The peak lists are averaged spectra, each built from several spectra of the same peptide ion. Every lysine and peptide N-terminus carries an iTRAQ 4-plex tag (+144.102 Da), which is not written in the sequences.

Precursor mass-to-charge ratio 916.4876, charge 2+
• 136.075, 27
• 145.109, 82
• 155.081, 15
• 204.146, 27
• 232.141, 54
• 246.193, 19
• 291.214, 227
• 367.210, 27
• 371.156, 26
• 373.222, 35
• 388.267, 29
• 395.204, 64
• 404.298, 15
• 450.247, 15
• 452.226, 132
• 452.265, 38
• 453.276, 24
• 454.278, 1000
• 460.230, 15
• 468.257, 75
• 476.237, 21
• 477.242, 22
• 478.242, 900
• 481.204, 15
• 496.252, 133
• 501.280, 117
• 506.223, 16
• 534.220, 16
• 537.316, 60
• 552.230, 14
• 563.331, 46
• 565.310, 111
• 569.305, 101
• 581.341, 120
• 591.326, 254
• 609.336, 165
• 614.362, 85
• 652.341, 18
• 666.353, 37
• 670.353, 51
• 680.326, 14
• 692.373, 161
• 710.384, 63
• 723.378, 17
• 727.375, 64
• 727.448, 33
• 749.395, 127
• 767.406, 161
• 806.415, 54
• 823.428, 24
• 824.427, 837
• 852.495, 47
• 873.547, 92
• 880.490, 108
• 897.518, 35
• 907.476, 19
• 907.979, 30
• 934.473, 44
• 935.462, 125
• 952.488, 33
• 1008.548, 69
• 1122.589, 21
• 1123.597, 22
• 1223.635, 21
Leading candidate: SYTITGLQPGTDYK - very strong, 99%
Chemical formula: C77[13C]6H130N18[15N]2O26
Explained intensity: 83%
Annotated peaks:
136.075,imm(Y)
145.109,whole tag
155.081,internal PG
204.146,a1
232.141,b1
291.214,y1
367.210,a2
371.156,internal PGTD
395.204,b2
454.278,y2
468.257,a3
478.242,b3-H2O
496.252,b3
534.220,internal PGTDY
569.305,y3
581.341,a4
591.326,b4-H2O
609.336,b4
652.341,y4-H2O
670.353,y4
692.373,b5-H2O
710.384,b5
727.375,y5
749.395,b6-H2O
767.406,b6
806.415,y6-H2O
824.427,y6
852.495,a7
880.490,b7
907.476,precursor-H2O^2+
907.979,precursor-NH3^2+
934.473,y7-H2O
935.462,y7-NH3
952.488,y7
1008.548,b8
1122.589,y9
1123.597,y9 13C
1223.635,y10

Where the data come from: The sample was taken from Plasmodium falciparum. Fragmentation was carried out by HCD.